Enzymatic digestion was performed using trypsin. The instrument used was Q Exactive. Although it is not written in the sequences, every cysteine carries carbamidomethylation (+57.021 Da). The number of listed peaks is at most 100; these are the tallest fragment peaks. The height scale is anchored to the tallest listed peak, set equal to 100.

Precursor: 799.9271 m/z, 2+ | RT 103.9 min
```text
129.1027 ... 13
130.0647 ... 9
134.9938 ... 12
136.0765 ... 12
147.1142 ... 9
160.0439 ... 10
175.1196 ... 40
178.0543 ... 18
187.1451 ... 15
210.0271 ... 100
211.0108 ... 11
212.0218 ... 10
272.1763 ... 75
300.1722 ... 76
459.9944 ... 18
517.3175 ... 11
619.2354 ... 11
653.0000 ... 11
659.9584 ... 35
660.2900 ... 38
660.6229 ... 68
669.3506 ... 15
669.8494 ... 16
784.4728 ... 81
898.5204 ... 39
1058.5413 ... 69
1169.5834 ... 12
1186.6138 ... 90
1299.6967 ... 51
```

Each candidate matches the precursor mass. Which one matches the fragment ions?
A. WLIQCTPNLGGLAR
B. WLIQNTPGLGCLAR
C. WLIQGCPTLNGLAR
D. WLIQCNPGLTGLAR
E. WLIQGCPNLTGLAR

D, WLIQCNPGLTGLAR. Matched b and y ions by option: 6 for A, 5 for B, 5 for C, 8 for D and 6 for E.

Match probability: 0.99
Annotation:
| m/z | ion |
|---|---|
| 175.1196 | y1 |
| 272.1763 | a2 |
| 300.1722 | b2 |
| 517.3175 | y5 |
| 784.4728 | y8 |
| 898.5204 | y9 |
| 1058.5413 | y10 |
| 1169.5834 | y11-NH3 |
| 1186.6138 | y11 |
| 1299.6967 | y12 |